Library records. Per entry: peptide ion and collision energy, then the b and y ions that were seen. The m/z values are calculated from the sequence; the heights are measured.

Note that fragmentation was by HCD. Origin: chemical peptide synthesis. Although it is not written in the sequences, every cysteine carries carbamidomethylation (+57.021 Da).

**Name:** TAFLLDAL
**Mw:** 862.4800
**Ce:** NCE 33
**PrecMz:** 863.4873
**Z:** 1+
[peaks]
173.092=28 "b2"
203.139=6 "y2"
320.160=100 "b3"
433.245=24 "b4"
546.329=6 "b5"

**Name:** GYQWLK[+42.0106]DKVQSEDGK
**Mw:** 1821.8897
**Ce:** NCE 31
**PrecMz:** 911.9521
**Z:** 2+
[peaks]
147.113=9 "y1"
204.134=68 "y2"
221.092=22 "b2"
319.161=23 "y3"
349.151=93 "b3"
535.230=100 "b4"
644.841=13 "y11^2"
648.314=17 "b5"
663.294=35 "y6"
737.880=58 "y12^2"
762.363=43 "y7"
801.910=24 "y13^2"
890.458=36 "y8"
1005.485=68 "y9"
1160.610=20 "b9"
1175.590=99 "y10"
1288.674=96 "y11"
1474.754=67 "y12"

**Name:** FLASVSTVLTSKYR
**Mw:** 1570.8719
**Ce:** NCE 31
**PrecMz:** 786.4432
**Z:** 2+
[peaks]
175.119=15 "y1"
261.160=83 "b2"
332.197=30 "b3"
338.182=7 "y2"
419.229=20 "b4"
466.277=4 "y3"
484.282=2 "y8^2"
518.297=4 "b5"
527.798=11 "y9^2"
553.309=15 "y4"
577.332=7 "y10^2"
620.848=17 "y11^2"
654.357=30 "y5"
656.367=28 "y12^2"
712.909=7 "y13^2"
767.441=48 "y6"
866.509=26 "y7"
967.557=30 "y8"
1054.589=100 "y9"
1153.658=22 "y10"
1240.690=33 "y11"
1311.727=39 "y12"

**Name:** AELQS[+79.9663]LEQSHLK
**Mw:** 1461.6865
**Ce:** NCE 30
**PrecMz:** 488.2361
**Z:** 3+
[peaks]
147.113=57 "y1"
201.087=100 "b2"
260.197=28 "y2"
371.198=10 "y6^2"
397.256=8 "y3"
484.288=25 "y4"
511.239=12 "y8^2"
612.346=39 "y5"
631.811=24 "y10^2"
741.389=36 "y6"
854.473=27 "y7"
1021.471=17 "y8"

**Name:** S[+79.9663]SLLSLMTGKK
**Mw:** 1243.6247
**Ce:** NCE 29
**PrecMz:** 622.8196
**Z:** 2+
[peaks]
147.113=9 "y1"
255.038=6 "b2"
275.208=3 "y2"
332.229=7 "y3"
368.122=49 "b3"
382.720=1 "y7^2"
433.277=15 "y4"
439.262=11 "y8^2"
481.206=3 "b4"
495.804=13 "y9^2"
539.320=8 "y10^2"
564.317=22 "y5"
568.238=1 "b5"
677.401=24 "y6"
764.433=100 "y7"
877.518=99 "y8"
990.602=5 "y9"
1077.634=2 "y10"

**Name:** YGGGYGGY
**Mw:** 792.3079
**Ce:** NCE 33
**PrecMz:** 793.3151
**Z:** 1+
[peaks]
182.081=33 "y1"
221.092=35 "b2"
239.103=30 "y2"
278.114=52 "b3"
296.124=38 "y3"
335.135=100 "b4"
459.187=21 "y4"
498.198=21 "b5"
516.209=6 "y5"
555.220=17 "b6"
573.230=8 "y6"
612.241=11 "b7"
630.252=10 "y7"

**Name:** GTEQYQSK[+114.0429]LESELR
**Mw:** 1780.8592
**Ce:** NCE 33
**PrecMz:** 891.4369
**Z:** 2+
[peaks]
159.076=8 "b2"
175.119=18 "y1"
288.119=8 "b3"
288.203=29 "y2"
416.178=12 "b4"
417.246=8 "y3"
504.278=43 "y4"
538.291=1 "y8^2"
579.241=11 "b5"
633.320=40 "y5"
683.318=1 "b11^2"
683.852=5 "y10^2"
707.299=3 "b6"
746.404=56 "y6"
747.881=2 "y11^2"
794.332=2 "b7"
862.926=3 "y13^2"
988.542=32 "y7"
1036.469=2 "b8"
1075.574=100 "y8"
1149.553=2 "b9"
1203.633=76 "y9"
1366.696=62 "y10"
1494.755=8 "y11"
1623.797=1 "y12"